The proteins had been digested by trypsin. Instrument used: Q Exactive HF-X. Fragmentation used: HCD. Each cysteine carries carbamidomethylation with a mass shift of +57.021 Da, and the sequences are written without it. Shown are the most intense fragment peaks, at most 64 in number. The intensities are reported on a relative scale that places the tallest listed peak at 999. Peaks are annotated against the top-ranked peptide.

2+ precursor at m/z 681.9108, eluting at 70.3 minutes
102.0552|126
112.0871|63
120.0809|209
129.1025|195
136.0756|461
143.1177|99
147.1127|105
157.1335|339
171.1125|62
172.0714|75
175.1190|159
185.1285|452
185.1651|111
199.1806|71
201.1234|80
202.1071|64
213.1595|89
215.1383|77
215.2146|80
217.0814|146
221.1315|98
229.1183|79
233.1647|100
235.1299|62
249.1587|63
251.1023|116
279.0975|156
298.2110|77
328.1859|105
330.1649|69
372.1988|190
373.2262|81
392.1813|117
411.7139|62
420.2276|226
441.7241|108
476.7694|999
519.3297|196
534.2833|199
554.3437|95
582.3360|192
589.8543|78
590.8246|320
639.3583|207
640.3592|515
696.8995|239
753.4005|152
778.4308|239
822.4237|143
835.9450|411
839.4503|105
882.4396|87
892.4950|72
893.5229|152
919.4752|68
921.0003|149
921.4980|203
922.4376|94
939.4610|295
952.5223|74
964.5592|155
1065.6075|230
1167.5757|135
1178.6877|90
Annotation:
b2	185.1285
a2	157.1335
y9	1065.6075
immonium F	120.0809
y4	519.3297
y1-H2O	129.1025
y8	964.5592
y7	893.5229
y1	147.1127
y10	1178.6877
y10^2	589.8543
b3	298.2110
Shortlist:
* ALLTALNFPFKK [almost certain]
Theoretical neutral mass: 1361.8071 Da | Share of listed intensity explained: 21% | Cleavages seen: 6 of 11 | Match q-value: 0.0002